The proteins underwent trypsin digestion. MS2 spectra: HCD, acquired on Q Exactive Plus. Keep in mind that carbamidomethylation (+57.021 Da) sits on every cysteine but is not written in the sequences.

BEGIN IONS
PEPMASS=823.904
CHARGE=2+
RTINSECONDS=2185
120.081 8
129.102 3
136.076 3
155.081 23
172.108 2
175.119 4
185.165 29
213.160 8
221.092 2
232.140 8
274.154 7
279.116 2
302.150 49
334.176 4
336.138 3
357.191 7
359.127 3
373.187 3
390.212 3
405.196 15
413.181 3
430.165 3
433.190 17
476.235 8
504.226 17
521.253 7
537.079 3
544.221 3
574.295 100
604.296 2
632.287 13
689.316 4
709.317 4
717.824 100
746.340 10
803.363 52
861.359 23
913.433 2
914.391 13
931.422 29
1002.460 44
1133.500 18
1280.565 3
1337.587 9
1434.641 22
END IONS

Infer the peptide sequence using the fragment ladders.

With a charge of 2+, the precursor at m/z 823.904 amounts to 1645.793 Da as a neutral molecule.

Start at 19.018 (water plus a proton) and follow the y series from the C-terminus:
y1 175.119: +156.101 = R
y2 232.140: +57.021 = G
y4 390.212: +158.072 = tentatively A + S, or G + T, order unknown
y6 574.295: +184.083 = tentatively P + S, order unknown
y7 689.316: +115.021 = D
y8 746.340: +57.024 = G
y9 803.363: +57.023 = G
y10 931.422: +128.059 = Q
y11 1002.460: +71.038 = A
y12 1133.500: +131.040 = M
y13 1280.565: +147.065 = F
y14 1337.587: +57.022 = G
y15 1434.641: +97.054 = P
From the final y ion to the whole peptide (MH+): 212.16 = tentatively L/I + V, order unknown

These steps get as far as {212.16}PGFMAQGGD{184.083}{158.072}GR, leaving the gaps open.

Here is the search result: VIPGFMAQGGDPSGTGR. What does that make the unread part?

212.16 = VI (calculated 212.152)
184.083 = PS (calculated 184.085)
158.072 = GT (calculated 158.069)
Total: 1645.788 Da calculated, 1645.793 Da from the precursor.

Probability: 0.99
Identified fragments: 574.295 (y6); 717.824 (y15++); 803.363 (y9); 302.150 (internal PGF); 1002.460 (y11); 185.165 (a2); 931.422 (y10); 155.081 (internal PG); 1434.641 (y15); 1133.500 (y12); 433.190 (internal PGFM); 504.226 (internal PGFMA); 632.287 (internal PGFMAQ); 914.391 (y10-NH3); 746.340 (y8); 1337.587 (y14); 232.140 (y2); 120.081 (immonium F); 213.160 (b2); 709.317 (y15-NH3++); 175.119 (y1); 689.316 (y7); 373.187 (y4-NH3); 1280.565 (y13); 390.212 (y4); 336.138 (internal GFM); 279.116 (internal FM)